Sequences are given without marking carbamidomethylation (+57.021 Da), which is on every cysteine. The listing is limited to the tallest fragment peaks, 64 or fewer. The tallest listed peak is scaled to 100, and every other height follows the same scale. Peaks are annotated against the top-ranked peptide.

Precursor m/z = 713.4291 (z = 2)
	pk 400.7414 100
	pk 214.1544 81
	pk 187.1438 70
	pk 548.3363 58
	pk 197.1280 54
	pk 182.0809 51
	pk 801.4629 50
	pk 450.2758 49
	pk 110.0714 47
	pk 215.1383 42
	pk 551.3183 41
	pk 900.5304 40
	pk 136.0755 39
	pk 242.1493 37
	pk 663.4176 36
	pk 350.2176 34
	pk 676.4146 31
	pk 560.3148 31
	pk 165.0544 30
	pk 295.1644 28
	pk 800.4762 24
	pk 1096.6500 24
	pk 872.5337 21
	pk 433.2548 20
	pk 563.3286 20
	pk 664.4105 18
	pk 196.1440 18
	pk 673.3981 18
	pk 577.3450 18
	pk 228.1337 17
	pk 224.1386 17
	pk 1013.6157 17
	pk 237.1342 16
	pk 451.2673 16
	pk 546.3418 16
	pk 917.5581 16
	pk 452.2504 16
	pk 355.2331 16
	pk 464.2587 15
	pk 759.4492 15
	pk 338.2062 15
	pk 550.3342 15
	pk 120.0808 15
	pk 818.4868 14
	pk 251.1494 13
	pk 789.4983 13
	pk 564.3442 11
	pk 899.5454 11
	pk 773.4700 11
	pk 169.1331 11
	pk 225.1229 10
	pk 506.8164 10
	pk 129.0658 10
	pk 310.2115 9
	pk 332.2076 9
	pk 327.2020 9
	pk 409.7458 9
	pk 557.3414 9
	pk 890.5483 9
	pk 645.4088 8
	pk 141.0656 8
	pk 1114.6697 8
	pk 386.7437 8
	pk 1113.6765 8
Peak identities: [(182.0809, "y1 +Y"), (295.1644, "y2 +L"), (242.1493, "b2 +QL"), (355.2331, "b3 +L"), (818.4868, "b7"), (409.7458, "b7^2"), (917.5581, "b8 +V"), (224.1386, "b2-H2O"), (225.1229, "b2-NH3"), (338.2062, "b3-NH3"), (451.2673, "b4-H2O"), (452.2504, "b4-NH3"), (550.3342, "b5-H2O"), (551.3183, "b5-NH3"), (663.4176, "b6-H2O"), (800.4762, "b7-H2O"), (801.4629, "b7-NH3"), (400.7414, "b7-H2O^2"), (899.5454, "b8-H2O"), (900.5304, "b8-NH3"), (450.2758, "b8-H2O^2"), (1013.6157, "b9-NH3"), (506.8164, "b9-H2O^2"), (1113.6765, "b10-H2O"), (557.3414, "b10-H2O^2"), (214.1544, "a2"), (187.1438, "internal IT-CO"), (197.1280, "internal IT-H2O"), (215.1383, "internal IT"), (228.1337, "internal LN"), (237.1342, "internal HV"), (251.1494, "internal LH"), (327.2020, "internal LNV"), (350.2176, "internal VLH"), (464.2587, "internal NVLH"), (110.0714, "immonium H"), (136.0755, "immonium Y")]
Proposed peptide: QLLNVLHVITLY (confident, 99%)
Modified residues: none
Chemical formula: C68H112N16O17
Explained intensity: 70%
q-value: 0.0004
Neutral mass: 1424.844 Da

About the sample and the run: The digestion used trypsin. The peptide ions were fragmented by HCD; the mass spectrometer was Q Exactive.